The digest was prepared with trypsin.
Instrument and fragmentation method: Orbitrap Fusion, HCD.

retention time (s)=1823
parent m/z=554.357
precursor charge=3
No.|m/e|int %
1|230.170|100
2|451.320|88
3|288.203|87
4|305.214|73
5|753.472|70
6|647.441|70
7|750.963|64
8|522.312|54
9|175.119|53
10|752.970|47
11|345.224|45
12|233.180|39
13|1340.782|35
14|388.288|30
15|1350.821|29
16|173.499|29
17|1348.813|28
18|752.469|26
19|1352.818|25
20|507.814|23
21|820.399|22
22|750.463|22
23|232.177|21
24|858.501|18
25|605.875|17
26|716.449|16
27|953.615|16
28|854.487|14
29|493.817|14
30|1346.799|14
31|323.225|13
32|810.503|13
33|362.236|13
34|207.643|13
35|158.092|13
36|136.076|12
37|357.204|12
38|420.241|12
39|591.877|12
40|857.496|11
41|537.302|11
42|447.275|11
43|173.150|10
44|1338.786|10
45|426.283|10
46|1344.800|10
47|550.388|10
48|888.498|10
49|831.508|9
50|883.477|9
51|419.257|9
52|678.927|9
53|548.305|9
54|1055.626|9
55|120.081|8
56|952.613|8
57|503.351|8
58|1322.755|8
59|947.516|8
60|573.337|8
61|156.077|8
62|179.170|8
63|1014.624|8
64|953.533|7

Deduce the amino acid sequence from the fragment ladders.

The precursor sits at m/z 554.357 with charge 3+, so the neutral mass is 1660.049 Da.

The y-ion series, read from the C-terminus, with a start of 19.018 (water plus a proton):
y1 451.320: +432.302 = K(+304.21)
y2 550.388: +99.068 = V
y3 647.441: +97.053 = P
y4 810.503: +163.062 = Y
Taking the last y ion from MH+ leaves 850.55 = a gap consistent with K(+304.21) + N, after taking off the terminal +304.21

b series read N-terminus first; origin at a proton (1.007):
b1 362.236: +361.229 = G with the terminal +304.21
b2 419.257: +57.021 = G
b4 1014.624: +595.367 = a gap consistent with K(+304.21) + Y
Between the last b ion and the whole peptide (MH+ - H2O): 628.42 = a gap (residues unknown)

Joining the ladders at b 419.257 and y 810.503: 432.30 = K(+304.21)

The matching peptide is [TMTpro]-GGK[TMTpro]YPVK[TMTpro]; 1660.049 Da is its calculated mass.

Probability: 0.99
Annotated peaks: imm Y = 136.076 | whole tag = 305.214 | b1 = 362.236 | b2 = 419.257 | b3(2+) = 426.283 | y1 = 451.320 | b4(2+) = 507.814 | y2 = 550.388 | b6(2+) = 605.875 | y3 = 647.441 | y4 = 810.503 | b4 = 1014.624